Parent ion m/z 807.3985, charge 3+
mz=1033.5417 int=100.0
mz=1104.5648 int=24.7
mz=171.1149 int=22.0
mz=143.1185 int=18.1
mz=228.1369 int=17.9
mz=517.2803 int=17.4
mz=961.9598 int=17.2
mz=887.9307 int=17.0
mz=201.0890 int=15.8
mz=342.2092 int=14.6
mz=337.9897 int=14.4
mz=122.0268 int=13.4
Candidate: GLGAAEFGGAAGEVEAPGETFAQRK
Confidence: 60%
Assigned peaks:
mz=1033.5417 int=100.0 y9
mz=1104.5648 int=24.7 y10
mz=171.1149 int=22.0 b2
mz=143.1185 int=18.1 a2
mz=228.1369 int=17.9 b3
mz=517.2803 int=17.4 y9²⁺
mz=961.9598 int=17.2 unknown
mz=887.9307 int=17.0 y18²⁺
mz=201.0890 int=15.8 int. AE
mz=342.2092 int=14.6 unknown
mz=337.9897 int=14.4 unknown
mz=122.0268 int=13.4 unknown

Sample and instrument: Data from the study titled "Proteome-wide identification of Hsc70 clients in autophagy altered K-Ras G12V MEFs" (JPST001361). The origin of the sample is Mus musculus. Sample conditions: strain: mouse embryonic fibroblasts, K-Ras G12V; material: cells; extract: Hsc70 co-immunoprecipitation. Proteins were subjected to digestion with trypsin. MS/MS acquired on Q Exactive.